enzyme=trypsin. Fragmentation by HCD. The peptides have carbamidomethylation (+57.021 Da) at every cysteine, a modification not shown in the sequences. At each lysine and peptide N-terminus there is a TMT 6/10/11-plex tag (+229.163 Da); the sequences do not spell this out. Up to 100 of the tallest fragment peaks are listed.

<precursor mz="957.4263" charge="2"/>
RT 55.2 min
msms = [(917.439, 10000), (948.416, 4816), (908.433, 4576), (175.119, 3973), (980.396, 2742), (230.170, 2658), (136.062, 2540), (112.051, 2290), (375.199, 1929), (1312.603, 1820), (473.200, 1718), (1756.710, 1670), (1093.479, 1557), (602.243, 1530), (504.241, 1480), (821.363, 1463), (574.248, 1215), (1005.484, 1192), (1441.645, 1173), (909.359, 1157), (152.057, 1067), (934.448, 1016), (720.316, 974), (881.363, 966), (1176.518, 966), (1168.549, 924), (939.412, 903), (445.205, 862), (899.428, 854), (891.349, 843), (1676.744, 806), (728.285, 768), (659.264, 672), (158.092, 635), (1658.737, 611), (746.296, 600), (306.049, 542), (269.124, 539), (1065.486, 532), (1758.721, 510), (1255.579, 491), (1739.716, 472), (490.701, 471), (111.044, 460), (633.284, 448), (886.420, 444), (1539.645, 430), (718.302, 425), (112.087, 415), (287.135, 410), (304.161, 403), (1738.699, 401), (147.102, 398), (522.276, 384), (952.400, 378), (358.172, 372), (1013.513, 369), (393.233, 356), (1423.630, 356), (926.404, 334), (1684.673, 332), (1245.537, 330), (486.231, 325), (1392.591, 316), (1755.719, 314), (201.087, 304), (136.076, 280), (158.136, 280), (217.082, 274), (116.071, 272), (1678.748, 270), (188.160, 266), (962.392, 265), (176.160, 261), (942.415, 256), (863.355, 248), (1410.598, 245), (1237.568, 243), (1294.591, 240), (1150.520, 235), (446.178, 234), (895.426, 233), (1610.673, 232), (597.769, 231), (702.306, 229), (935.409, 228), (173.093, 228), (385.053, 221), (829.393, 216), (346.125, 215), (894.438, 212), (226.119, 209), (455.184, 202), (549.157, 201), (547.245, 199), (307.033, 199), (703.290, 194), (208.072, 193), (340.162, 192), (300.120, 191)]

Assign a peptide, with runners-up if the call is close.
  Y(ph)EGSYALTSEEAER | 0.99

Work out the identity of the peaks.
175.119 → y1
304.161 → y2
375.199 → y3
504.241 → y4
633.284 → y5
720.316 → y6
821.363 → y7
934.448 → y8
1005.484 → y9
1168.549 → y10
1255.579 → y11
1312.603 → y12
1441.645 → y13
473.200 → b1
602.243 → b2
659.264 → b3
746.296 → b4
909.359 → b5
980.396 → b6
1093.479 → b7
1410.598 → b10
1539.645 → b11
1610.673 → b12
1739.716 → b13
158.092 → y1-NH3
287.135 → y2-NH3
358.172 → y3-NH3
486.231 → y4-H2O
702.306 → y6-H2O
703.290 → y6-NH3
1237.568 → y11-H2O
1294.591 → y12-H2O
1423.630 → y13-H2O
728.285 → b4-H2O
891.349 → b5-H2O
962.392 → b6-H2O
1176.518 → b8-H2O
1392.591 → b10-H2O
445.205 → a1
574.248 → a2
718.302 → a4
881.363 → a5
952.400 → a6
1065.486 → a7
908.433 → prec-H3PO4++
948.416 → prec-H2O++
173.093 → internal-EA-CO
201.087 → internal-EA
217.082 → internal-SE
346.125 → internal-SEE
112.087 → imm(R-NH3)
136.076 → imm(Y)
230.170 → cleaved tag